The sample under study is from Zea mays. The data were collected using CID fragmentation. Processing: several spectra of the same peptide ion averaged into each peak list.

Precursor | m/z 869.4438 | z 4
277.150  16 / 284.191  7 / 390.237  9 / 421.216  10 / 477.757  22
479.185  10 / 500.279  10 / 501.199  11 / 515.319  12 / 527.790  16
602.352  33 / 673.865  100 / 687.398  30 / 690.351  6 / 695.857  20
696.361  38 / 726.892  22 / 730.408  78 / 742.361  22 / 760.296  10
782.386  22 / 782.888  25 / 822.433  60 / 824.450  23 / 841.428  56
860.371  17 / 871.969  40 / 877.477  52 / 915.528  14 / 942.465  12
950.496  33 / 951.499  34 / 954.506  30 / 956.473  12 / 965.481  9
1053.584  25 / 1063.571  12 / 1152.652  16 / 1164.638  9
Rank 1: GSVKPGDTVLVVSDSDLNQPC(cam)AATSVFQSIQVR (confidence 90%)
Mods: carbamidomethylation on C21
Chemical formula: C148H244N42O52S
Residues whose order the peaks leave open: G1-T8, S13-Q19, P20-A23, S25-V26, I30-R33
Assigned peaks: 730.408 (y(6)), 841.428 (b(9)), 877.477 (y(7)), 602.352 (y(5)), 954.506 (b(10)), 1053.584 (b(11)), 782.888 (y(14)(2+) iso1), 477.757 (b(10)(2+)), 782.386 (y(14)(2+)), 742.361 (b(8)), 1152.652 (b(12)), 956.473 (b(19)(2+)), 515.319 (y(4)), 1063.571 (y(9)), 501.199 (internal-PC(cam)AAT), 421.216 (b(9)(2+)), 1164.638 (y(10))